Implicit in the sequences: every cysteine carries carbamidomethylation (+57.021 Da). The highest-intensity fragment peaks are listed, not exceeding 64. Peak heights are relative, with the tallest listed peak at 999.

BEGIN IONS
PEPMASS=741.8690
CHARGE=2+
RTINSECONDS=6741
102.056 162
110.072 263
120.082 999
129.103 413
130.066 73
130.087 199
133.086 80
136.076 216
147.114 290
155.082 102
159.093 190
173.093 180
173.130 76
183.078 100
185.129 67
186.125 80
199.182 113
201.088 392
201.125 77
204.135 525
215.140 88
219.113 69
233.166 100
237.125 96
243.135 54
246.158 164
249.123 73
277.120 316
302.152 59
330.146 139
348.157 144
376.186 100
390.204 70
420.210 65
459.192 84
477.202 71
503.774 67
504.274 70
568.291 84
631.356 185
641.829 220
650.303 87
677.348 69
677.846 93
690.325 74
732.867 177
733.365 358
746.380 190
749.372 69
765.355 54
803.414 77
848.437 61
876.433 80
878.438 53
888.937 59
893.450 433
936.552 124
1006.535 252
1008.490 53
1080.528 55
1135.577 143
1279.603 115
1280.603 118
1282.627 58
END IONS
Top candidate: EAFELFDRVGDGK
Match probability: 99%
Mods: none
Chemical formula: C66H99N17O22
Calculated mass: 1481.7151 Da
Share of listed intensity explained: 74%
From protein: Myosin light chain 6B (MYL6B, P14649)
Species: Homo sapiens
Neutral mass: 1481.723 Da
Residues whose order the peaks leave open: G10-D11
Ion assignments:
- imm. F, 120.082
- y_2+, 204.135
- y_8+, 893.450
- y_1-H2O+, 129.103
- b_2+, 201.088
- precursor-NH3++, 733.365
- internal-FE, 277.120
- y_1+, 147.114
- y_9+, 1006.535
- y_11++, 641.829
- y_1-NH3+, 130.087
- y_7+, 746.380
- y_6+, 631.356
- a_2+, 173.093
- precursor-H2O++, 732.867
- a_1+, 102.056
- b_3+, 348.157
- y_10+, 1135.577
- b_3-H2O+, 330.146
- b_11+ isotope, 1280.603
- b_11+, 1279.603
- b_2-H2O+, 183.078
- y_4+, 376.186
- y_12++ isotope, 677.846
- internal-EL-CO, 215.140
- b_4-H2O+, 459.192
- y_10++, 568.291
- y_2-H2O+, 186.125
- y_8-NH3+, 876.433
- internal-FE-CO, 249.123
- b_4+, 477.202
- internal-FEL, 390.204
- y_9++ isotope, 504.274
- internal-AF, 219.113
- y_12++, 677.348
- y_9++, 503.774
- internal-EL, 243.135
- b_8+, 1008.490

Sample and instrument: The origin of the sample is Homo sapiens. The sample: method: Q Exactive, LC-MS/MS. Enzyme: trypsin. Ion dissociation was performed by HCD.